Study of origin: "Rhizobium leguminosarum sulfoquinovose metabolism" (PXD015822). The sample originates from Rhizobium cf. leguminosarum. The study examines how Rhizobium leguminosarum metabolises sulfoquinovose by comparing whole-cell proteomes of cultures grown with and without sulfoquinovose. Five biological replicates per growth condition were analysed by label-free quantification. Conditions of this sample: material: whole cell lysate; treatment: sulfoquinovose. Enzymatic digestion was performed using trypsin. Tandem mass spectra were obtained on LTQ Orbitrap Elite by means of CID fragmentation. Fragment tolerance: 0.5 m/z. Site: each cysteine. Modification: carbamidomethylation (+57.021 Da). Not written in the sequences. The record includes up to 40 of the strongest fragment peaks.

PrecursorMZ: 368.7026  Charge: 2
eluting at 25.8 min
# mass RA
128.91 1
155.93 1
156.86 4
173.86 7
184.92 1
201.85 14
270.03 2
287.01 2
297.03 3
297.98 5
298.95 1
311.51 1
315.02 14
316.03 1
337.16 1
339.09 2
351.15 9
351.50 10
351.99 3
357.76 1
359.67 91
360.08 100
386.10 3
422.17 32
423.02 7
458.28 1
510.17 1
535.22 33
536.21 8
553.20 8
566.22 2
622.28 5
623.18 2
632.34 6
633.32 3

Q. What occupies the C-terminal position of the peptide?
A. Lysine, symbol K.

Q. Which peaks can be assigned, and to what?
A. y3 +GFK = 351.15, y4 +A = 422.17, y5 +I = 535.22, y6 +S = 622.28, b2 +NS = 201.85, b3 +I = 315.02, b4 +A = 386.10, b3-H2O = 297.03, b3-NH3 = 297.98, precursor-H2O 2+ = 360.08, y4 13C = 423.02, y5 13C = 536.21, y6 13C = 623.18

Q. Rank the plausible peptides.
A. NSIAGFK
ID confidence: 95%
Lower-ranked matches: none found

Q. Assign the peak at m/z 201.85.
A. Ion: b2. m/z: 201.85. Corresponds to the first 2 residues (NS), charge 1+.

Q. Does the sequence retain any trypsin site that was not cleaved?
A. There are none.